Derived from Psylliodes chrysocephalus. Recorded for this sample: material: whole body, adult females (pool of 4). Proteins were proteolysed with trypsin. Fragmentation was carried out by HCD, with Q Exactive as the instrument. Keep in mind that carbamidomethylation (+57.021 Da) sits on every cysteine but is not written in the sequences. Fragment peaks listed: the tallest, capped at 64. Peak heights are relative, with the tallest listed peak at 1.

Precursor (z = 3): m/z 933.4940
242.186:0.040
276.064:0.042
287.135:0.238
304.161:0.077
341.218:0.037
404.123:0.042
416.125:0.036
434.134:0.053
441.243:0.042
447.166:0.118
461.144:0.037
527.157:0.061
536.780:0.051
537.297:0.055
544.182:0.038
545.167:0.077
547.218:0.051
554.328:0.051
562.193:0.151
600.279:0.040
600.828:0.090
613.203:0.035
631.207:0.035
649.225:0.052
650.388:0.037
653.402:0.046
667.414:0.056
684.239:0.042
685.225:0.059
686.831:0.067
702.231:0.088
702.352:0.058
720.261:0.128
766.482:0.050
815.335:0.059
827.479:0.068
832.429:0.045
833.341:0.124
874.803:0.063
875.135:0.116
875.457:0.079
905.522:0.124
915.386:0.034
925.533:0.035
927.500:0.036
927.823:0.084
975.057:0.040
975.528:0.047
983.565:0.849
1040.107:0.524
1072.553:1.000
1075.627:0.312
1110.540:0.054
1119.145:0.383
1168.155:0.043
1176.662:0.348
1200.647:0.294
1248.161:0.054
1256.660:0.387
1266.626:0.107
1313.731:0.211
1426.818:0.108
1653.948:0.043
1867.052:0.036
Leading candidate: TGQCDSAIVGGVNLLLKPTSSLQFHR
Confidence in the match: high
Calculated monoisotopic mass: 2797.4545 Da
Mass error: +2.0 ppm
Matched intensity: 80%
Protein match: Fatty acid synthase (PSYICH_LOCUS15116, A0A9P0DBQ1)
Measured neutral mass: 2797.460 Da
Order not fixed by the main ion series: T1-Q3, G11-V12, N13-L14, P18-R26
Fragment annotation:
242.186 internal-LK
276.064 internal-CD
287.135 b3
341.218 internal-NLL
404.123 internal-QCD
434.134 internal-CDSA
447.166 b4
461.144 internal-GQCD
536.780 y9^2
544.182 b5-H2O
545.167 b5-NH3
562.193 b5
600.828 y10^2
649.225 b6
720.261 b7
815.335 b8-H2O
827.479 y14^2
833.341 b8
905.522 y16^2
915.386 b9-NH3
927.823 precursor-NH3^3
975.057 y18-NH3^2
983.565 y18^2
1040.107 y19^2
1072.553 y9
1075.627 y20^2
1119.145 y21^2
1176.662 y22^2
1200.647 y10
1248.161 y23-NH3^2
1256.660 y23^2
1313.731 y11
1426.818 y12
1653.948 y14
1867.052 y17